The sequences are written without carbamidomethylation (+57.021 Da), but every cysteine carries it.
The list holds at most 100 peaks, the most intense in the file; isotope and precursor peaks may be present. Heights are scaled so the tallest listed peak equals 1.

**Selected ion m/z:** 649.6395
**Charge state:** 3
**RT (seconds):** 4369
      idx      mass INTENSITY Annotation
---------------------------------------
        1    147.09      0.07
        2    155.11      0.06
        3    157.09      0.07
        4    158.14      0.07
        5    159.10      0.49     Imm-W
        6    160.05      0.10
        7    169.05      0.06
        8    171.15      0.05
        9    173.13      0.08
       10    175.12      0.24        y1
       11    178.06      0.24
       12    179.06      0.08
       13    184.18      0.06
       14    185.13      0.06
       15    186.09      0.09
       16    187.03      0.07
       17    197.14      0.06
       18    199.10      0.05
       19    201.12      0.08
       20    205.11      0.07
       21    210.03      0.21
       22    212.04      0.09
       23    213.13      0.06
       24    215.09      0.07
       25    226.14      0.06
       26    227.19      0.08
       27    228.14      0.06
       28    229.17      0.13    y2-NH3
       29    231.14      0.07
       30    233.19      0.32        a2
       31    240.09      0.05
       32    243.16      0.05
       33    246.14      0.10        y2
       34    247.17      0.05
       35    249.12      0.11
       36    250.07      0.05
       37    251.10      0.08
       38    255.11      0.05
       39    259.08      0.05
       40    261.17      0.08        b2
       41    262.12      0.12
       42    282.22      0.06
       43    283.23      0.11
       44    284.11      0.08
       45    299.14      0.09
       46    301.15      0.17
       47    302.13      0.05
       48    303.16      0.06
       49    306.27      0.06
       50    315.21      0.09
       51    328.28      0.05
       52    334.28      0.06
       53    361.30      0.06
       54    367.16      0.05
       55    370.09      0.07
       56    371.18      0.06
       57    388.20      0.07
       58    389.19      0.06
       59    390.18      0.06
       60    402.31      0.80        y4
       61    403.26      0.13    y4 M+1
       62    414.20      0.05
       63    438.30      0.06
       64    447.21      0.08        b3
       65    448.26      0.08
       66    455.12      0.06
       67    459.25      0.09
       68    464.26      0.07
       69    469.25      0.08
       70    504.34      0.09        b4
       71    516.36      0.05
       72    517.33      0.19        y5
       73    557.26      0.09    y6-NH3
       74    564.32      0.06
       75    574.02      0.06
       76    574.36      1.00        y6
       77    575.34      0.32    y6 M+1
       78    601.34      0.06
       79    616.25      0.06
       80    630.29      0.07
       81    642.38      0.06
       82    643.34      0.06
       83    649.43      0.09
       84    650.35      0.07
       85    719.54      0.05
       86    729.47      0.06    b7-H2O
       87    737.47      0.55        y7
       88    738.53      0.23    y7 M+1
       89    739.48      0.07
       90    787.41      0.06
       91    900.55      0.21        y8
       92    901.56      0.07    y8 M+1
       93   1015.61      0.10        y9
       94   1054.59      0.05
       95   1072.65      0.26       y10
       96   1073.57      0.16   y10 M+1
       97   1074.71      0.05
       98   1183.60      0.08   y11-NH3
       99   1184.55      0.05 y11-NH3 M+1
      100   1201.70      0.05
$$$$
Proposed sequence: LFWGGSVQGDYYGDGVAR 0.99
Elemental formula: C89H123N23O27 | Error: +0.4 ppm | Share of listed intensity explained: 52% | Bond coverage: 12 of 17 | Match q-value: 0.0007 | Neutral mass: 1945.897 Da

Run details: The sample was digested using trypsin. Fragmentation was carried out by HCD. Fragment masses are of low resolution, good to about 0.5 m/z.